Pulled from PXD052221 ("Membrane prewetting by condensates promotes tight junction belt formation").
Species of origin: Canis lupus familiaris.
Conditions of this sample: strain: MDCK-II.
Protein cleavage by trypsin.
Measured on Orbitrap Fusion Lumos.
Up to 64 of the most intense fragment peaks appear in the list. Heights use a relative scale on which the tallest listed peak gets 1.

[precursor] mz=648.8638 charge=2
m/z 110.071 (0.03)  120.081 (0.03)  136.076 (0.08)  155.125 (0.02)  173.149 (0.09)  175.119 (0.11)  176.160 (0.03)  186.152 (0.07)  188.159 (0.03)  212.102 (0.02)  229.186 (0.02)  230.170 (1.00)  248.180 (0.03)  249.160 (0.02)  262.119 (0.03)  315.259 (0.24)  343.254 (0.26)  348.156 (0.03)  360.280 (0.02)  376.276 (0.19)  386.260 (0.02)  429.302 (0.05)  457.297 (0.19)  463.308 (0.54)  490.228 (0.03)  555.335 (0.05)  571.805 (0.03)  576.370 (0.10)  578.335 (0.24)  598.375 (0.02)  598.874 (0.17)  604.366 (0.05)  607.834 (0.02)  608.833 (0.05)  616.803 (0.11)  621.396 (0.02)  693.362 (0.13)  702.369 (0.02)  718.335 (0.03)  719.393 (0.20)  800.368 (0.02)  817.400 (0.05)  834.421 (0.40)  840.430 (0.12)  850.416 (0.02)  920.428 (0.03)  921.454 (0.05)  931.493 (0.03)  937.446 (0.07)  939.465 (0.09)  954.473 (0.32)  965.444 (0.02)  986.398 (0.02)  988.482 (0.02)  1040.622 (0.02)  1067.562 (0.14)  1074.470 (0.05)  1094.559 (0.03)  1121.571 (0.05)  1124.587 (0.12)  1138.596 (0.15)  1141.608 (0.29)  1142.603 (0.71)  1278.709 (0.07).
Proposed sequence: (tmt)-INFDDSK(tmt), probability 99%
Monoisotopic mass: 1295.7127 Da; Species: Canis lupus; Precursor neutral mass: 1295.713 Da; Order taken from the database: none
Matched peaks: 120.081 = F immonium, 230.170 = cleaved tag, 262.119 = internal NF, 315.259 = a1+, 343.254 = b1+, 376.276 = y1+, 429.302 = a2+, 457.297 = b2+, 463.308 = y2+, 576.370 = a3+, 578.335 = y3+, 604.366 = b3+, 693.362 = y4+, 702.369 = b4-NH3+, 719.393 = b4+, 817.400 = b5-NH3+, 834.421 = b5+, 840.430 = y5+, 921.454 = b6+, 937.446 = y6-NH3+, 954.473 = y6+